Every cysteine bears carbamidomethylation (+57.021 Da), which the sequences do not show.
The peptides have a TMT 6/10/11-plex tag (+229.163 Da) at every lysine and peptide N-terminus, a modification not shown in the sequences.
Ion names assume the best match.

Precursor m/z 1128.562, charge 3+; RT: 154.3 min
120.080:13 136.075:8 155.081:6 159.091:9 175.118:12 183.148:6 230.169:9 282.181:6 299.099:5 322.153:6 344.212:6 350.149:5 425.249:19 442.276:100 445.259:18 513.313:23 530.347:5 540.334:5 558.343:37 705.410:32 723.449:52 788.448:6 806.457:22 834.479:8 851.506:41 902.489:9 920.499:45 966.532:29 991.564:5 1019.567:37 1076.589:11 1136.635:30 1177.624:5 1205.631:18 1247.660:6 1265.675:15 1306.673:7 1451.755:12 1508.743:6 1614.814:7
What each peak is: 175.118 -> y1, 442.276 -> y4, 513.313 -> y5, 723.449 -> y7, 851.506 -> y8, 966.532 -> y9, 1136.635 -> y11, 1265.675 -> y12, 1451.755 -> y13, 1614.814 -> y14, 344.212 -> b1, 445.259 -> b2, 558.343 -> b3, 705.410 -> b4, 806.457 -> b5, 920.499 -> b6, 1019.567 -> b7, 1076.589 -> b8, 1205.631 -> b9, 1306.673 -> b10, 1508.743 -> b12, 425.249 -> y4-NH3, 834.479 -> y8-NH3, 1247.660 -> y12-H2O, 540.334 -> b3-H2O, 788.448 -> b5-H2O, 902.489 -> b6-H2O, 530.347 -> a3, 155.081 -> internal PG, 282.181 -> internal PLA, 322.153 -> internal YW-CO, 350.149 -> internal YW, 120.080 -> F immonium, 136.075 -> Y immonium, 159.091 -> W immonium, 230.169 -> cleaved tag
ID: NTIFTNVGETSDGGFYWEGIDQPLAPGIR
Assignment confidence: 99%
Also possible: none found
Modifications: only the fixed ones
Formula: C150[13C]4H228N37[15N]O48
Share of listed intensity explained: 97%
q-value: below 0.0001

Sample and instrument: Source organism: Felis catus. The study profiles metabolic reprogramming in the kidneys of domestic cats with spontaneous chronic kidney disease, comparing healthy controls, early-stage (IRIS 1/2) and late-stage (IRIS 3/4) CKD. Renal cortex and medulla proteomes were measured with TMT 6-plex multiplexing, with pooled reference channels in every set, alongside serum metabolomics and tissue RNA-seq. Sample conditions: material: kidney cortex. Proteins were cut into peptides with trypsin. Instrument = Orbitrap Fusion Lumos.